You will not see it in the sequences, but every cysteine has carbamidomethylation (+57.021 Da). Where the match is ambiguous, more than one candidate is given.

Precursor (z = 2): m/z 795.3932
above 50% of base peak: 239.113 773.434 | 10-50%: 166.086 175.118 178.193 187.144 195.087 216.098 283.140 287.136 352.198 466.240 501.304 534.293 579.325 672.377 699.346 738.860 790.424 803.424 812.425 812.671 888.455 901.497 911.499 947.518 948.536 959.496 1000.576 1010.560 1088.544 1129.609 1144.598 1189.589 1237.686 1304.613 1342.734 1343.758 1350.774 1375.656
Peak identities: 175.118: y1 | 187.144: a2 | 699.346: b13-18(2+) | 738.860: y13(2+) | 773.434: y6 | 888.455: y7 | 959.496: y8 | 1088.544: y9 | 1189.589: y10 | 1375.656: y12
Ranked matches: {"LTGETEADPEMIKR": "99%"}
Calculated mass: 1588.7767 Da
Precursor mass error: -3.0 ppm
Matched intensity: 34%
Bond coverage: 8 of 13
From protein: Putative lipid scramblase CLPTM1 (CLPTM1, O96005)
Location: 212-225
Precursor neutral mass: 1588.772 Da
Termini: one end was not made by the enzyme

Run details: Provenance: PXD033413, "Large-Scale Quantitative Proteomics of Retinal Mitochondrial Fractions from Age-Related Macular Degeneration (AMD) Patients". organism=Homo sapiens. The proteins had been digested by trypsin. Instrument of acquisition: Orbitrap Fusion Lumos.